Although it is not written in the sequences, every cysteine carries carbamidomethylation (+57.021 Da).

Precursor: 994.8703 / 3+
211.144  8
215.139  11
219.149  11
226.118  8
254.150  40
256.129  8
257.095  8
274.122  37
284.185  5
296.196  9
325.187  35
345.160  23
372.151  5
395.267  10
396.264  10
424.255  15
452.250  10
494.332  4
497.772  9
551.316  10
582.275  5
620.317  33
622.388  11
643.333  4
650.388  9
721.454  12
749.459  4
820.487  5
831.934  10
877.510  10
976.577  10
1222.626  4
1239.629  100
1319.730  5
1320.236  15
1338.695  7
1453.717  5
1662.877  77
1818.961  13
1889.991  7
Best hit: LCAPGTPVVVVAGVPLNVPGNTNLMSIHR
ID confidence: 90%
Organism: Myxococcus xanthus | Precursor neutral mass: 2981.589 Da | Stretches of unproven order: L1-C2, P4-V11, G13-V14, P15-N17, P19-L24, M25-R29
Ions assigned: PL internal (211.14); APG internal (226.12); GVP internal (254.15); PGT internal (256.13); b2 (274.12); PVV internal (296.20); PLN internal (325.19); b3 (345.16); PVVV internal (395.27); VPLN internal (424.26); PGTPV internal (452.25); PVVVV internal (494.33); PGTPVV internal (551.32); b6-18 (582.28); y11^2 (620.32); y5 (643.33); y15^2 (831.93); y11 (1239.63); y26^2 (1319.73); y12 (1338.70); y15 (1662.88); y17 (1818.96); y18 (1889.99)

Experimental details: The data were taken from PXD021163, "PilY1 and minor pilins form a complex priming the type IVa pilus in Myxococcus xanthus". Source organism: Myxococcus xanthus DK 1622. The sample: strain: DK1622 derivative. Protease used: trypsin. MS used: Q Exactive.